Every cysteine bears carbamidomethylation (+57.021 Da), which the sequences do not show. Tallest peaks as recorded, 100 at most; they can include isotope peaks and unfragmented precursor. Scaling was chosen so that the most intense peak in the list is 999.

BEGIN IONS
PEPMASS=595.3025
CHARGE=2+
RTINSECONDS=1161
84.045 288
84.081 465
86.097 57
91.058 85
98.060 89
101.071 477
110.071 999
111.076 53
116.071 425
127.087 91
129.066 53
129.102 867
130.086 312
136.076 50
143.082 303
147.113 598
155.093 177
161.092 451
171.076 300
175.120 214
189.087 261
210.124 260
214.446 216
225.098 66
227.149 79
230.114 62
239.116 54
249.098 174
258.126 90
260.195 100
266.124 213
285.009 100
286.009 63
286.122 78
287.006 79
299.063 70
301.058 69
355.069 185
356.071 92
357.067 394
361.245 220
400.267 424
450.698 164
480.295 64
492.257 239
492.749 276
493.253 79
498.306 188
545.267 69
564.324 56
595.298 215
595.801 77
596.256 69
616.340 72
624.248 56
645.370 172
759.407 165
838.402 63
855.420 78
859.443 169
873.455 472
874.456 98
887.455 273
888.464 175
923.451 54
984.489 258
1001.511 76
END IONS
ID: STQNNFHTLK (very high)
Calculated monoisotopic mass: 1188.5887 Da; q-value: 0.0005; Observed mass: 1188.590 Da
Fragment assignments: 84.045 [imm Q-17] | 84.081 [imm K-17] | 86.097 [imm L/I] | 101.071 [imm Q] | 110.071 [imm H] | 111.076 [imm H M+1] | 129.102 [y1-18] | 130.086 [y1-17] | 147.113 [y1] | 161.092 [a2] | 171.076 [b2-18] | 189.087 [b2] | 230.114 [internal-TQ] | 260.195 [y2] | 361.245 [y3] | 480.295 [y4-18] | 492.257 [y8-18^2] | 492.749 [y8-17^2] | 493.253 [y8-17^2 M+1] | 498.306 [y4] | 595.298 [parent^2] | 595.801 [parent^2 M+1] | 645.370 [y5] | 759.407 [y6] | 873.455 [y7] | 874.456 [y7 M+1] | 984.489 [y8-17] | 1001.511 [y8]

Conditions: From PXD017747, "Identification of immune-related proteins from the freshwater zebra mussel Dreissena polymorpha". Sample species: Dreissena polymorpha. The protein sample was treated with trypsin for digestion. The experiment used Q Exactive HF as its mass spectrometer.